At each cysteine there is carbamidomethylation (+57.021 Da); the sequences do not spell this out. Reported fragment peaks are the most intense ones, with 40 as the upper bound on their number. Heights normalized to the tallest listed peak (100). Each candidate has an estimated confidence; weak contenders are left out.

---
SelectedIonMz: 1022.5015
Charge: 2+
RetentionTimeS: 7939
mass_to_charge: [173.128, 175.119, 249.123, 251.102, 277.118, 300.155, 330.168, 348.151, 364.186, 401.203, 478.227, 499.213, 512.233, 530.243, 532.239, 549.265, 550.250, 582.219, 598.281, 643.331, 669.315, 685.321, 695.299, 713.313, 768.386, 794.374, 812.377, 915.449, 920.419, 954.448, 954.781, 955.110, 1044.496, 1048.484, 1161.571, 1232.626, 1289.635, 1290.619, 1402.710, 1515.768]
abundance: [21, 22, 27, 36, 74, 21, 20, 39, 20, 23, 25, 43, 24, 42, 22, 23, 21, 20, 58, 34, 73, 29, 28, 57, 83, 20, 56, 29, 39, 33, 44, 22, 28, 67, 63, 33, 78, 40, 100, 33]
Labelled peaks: 251.102 (b2) | 300.155 (y3-H2O) | 364.186 (b3) | 499.213 (internal PSQAD) | 532.239 (b5-H2O) | 550.250 (b5) | 598.281 (internal PSQADV) | 685.321 (a6) | 695.299 (b6-H2O) | 713.313 (b6) | 794.374 (b7-H2O) | 812.377 (b7)
First choice: SYIEGYVPSQADVAVFEAV - probable
Calculated monoisotopic mass: 2042.9837 Da
Bond coverage: 5 of 18
Protein: Elongation factor 1-beta (Eef1b2, A0A3L7IBK4)
Taxon: Cricetulus griseus
Observed mass: 2042.988 Da

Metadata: This sample is of Cricetulus griseus origin. Sample conditions: strain: CHO-K1 (monoclonal antibody producing); material: cells; medium: SFM-II; treatment: 37 °C (no shift). Proteolysis was carried out with trypsin. The measurements used Orbitrap Eclipse as the mass spectrometer and HCD for fragmentation.